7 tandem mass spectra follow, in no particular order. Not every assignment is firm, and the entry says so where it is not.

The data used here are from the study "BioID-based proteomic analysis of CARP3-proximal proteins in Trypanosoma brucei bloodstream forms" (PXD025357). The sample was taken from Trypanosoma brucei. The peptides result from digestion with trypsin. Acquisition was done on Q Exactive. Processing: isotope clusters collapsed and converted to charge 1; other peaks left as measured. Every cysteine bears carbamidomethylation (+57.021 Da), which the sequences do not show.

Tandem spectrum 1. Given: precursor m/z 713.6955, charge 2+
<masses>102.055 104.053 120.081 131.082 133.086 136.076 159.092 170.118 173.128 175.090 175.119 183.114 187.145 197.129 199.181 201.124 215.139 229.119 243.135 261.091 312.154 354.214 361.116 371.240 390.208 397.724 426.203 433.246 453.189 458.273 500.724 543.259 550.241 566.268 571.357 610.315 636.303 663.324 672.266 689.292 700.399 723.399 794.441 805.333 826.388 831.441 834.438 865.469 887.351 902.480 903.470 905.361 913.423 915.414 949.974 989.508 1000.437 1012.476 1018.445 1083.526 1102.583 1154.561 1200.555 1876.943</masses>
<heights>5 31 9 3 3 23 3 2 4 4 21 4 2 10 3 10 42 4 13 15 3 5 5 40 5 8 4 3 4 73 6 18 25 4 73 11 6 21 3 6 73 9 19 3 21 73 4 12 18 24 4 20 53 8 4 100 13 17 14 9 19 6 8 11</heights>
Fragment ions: -
Putative IDs: no reliable match

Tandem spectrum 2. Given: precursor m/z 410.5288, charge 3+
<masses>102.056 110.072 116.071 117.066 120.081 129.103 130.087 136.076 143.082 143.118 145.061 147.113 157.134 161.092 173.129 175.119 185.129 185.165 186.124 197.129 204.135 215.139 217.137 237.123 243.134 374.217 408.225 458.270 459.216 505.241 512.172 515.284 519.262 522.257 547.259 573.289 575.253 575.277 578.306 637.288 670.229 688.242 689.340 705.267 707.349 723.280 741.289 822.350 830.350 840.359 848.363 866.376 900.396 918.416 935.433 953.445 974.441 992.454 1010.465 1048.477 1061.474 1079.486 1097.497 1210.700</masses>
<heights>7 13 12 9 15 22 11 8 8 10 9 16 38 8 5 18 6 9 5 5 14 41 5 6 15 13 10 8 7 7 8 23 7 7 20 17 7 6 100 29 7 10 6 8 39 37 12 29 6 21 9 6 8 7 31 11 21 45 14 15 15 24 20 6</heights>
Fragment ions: -
Putative IDs: unknown

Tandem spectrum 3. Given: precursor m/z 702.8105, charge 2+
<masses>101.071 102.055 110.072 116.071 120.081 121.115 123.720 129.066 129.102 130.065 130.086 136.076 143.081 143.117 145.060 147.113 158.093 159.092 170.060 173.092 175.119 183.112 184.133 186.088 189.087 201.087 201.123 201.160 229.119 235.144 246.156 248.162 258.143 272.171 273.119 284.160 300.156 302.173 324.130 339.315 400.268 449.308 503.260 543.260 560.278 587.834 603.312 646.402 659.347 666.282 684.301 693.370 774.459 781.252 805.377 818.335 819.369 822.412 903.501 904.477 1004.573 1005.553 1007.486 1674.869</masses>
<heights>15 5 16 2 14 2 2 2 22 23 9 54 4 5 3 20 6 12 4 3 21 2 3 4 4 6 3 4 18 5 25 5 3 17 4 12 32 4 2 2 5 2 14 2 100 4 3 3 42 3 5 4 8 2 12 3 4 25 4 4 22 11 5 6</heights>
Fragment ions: -
Putative IDs: unassigned

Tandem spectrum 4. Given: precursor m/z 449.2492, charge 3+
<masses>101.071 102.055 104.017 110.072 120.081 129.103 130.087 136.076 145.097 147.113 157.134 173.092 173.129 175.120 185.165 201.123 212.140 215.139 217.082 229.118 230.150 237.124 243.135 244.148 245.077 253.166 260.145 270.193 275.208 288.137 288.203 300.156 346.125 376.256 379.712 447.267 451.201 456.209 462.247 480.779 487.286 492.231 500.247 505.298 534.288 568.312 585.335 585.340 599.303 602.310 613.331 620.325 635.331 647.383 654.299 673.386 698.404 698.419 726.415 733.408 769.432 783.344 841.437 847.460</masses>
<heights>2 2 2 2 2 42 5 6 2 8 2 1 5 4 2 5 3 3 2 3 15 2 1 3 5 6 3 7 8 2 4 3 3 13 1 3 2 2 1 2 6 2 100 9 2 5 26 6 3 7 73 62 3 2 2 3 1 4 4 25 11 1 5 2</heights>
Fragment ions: -
Putative IDs: no reliable match

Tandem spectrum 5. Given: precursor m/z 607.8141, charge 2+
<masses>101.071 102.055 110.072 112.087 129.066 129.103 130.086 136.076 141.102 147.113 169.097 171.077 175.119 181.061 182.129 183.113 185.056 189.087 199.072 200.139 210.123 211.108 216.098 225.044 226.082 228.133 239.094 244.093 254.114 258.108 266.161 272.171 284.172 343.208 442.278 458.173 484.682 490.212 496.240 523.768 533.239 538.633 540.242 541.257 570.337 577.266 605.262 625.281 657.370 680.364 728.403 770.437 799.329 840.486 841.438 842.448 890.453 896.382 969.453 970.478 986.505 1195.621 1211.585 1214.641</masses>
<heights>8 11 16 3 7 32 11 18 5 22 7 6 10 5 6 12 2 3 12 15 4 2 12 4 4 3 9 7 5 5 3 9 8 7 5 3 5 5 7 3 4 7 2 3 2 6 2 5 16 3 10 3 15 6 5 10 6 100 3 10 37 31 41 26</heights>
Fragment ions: -
Putative IDs: no peptide assigned

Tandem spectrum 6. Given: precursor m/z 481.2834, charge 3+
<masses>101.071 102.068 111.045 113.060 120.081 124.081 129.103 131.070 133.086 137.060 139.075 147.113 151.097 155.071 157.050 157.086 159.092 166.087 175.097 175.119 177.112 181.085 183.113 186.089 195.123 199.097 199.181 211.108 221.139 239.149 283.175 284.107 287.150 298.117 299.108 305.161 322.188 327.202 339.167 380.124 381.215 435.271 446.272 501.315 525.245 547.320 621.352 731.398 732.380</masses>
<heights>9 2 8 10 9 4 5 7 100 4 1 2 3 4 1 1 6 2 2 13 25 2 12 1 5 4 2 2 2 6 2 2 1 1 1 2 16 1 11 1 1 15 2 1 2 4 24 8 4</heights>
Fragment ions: -
Putative IDs: unidentified

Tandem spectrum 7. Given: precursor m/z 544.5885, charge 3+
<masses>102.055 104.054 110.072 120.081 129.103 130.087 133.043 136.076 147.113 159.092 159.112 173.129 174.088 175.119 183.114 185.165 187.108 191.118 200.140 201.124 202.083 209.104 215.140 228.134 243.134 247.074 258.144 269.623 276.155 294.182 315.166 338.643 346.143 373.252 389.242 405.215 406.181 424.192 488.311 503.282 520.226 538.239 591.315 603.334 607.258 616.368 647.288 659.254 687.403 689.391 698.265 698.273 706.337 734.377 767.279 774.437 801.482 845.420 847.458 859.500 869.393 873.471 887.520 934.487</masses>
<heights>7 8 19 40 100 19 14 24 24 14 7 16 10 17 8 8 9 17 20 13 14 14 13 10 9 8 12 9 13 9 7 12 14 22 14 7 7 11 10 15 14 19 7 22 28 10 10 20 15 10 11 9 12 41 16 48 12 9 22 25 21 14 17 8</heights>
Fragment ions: -
Putative IDs: no confident match